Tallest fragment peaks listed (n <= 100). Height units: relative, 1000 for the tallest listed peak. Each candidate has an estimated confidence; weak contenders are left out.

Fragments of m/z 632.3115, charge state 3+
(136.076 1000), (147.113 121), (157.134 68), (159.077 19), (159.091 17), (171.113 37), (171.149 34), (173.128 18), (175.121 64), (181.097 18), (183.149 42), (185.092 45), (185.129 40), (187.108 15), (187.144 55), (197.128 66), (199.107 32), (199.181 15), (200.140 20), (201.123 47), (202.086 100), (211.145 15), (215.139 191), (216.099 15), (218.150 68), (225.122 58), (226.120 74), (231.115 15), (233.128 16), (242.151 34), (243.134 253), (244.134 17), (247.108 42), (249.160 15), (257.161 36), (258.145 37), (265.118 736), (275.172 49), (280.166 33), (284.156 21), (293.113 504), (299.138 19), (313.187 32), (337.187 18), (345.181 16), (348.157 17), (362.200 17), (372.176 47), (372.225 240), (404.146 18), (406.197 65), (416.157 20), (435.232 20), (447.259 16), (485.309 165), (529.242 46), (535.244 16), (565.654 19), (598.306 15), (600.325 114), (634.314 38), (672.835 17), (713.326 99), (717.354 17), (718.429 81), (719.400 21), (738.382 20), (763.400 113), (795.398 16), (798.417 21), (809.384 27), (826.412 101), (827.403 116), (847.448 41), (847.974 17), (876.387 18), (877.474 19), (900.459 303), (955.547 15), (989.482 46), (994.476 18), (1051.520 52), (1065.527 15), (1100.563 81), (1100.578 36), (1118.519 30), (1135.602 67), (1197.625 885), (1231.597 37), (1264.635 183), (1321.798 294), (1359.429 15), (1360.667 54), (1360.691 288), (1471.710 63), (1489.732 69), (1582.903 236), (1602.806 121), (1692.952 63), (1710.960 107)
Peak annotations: 136.076 -> imm Y | 1197.625 -> y10 | 265.118 -> a2 | 293.113 -> b2 | 900.459 -> y7 | 1360.691 -> y11 | 243.134 -> internal-EL | 372.225 -> y3 | 215.139 -> internal-EL-28 | 485.309 -> y4 | 1602.806 -> y13 | 147.113 -> y1 | 763.400 -> y6 | 713.326 -> internal-PSIHYD | 226.120 -> internal-PQ | 1489.732 -> y12 | 406.197 -> b3 | 1471.710 -> y12-18 | 225.122 -> internal-EL-18 | 275.172 -> y2 | 201.123 -> internal-SI | 372.176 -> internal-ELE | 529.242 -> internal-IHYD | 185.092 -> internal-PS | 183.149 -> internal-LP-28 | 258.145 -> y2-17 | 1100.578 -> y9 | 257.161 -> y2-18 | 416.157 -> internal-HYD | 435.232 -> internal-PSIH | 173.128 -> internal-SI-28 | 348.157 -> internal-YPS | 535.244 -> b4 | 211.145 -> internal-LP
Hits:
- YELEYPSIHYDLPQK - secure
Modified residues: none
Molecular formula: C89H127N19O27
Calculated monoisotopic mass: 1893.9149 Da
Backbone bonds with an ion: 11 of 14
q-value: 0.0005
Protein: 3-hydroxy-3-methylglutaryl coenzyme A reductase (SMACR_01392, A0A8S8ZVW0)
Organism: Sordaria macrospora
Precursor neutral mass: 1893.913 Da
Residues whose order the peaks leave open: Y1-E2, S7-I8, Y10-D11

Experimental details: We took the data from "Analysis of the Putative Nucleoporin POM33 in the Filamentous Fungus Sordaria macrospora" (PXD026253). organism=Sordaria macrospora. Sample conditions: material: mycelium; medium: biomalt maize medium (BMM), liquid; time: 3 days growth; extract: anti-TagRFP-T pulldown, in-gel tryptic digest. The protease here was trypsin. Acquired on Q Exactive HF. Multiply charged fragments may be listed at their singly charged m/z, since the data were charge-deconvoluted.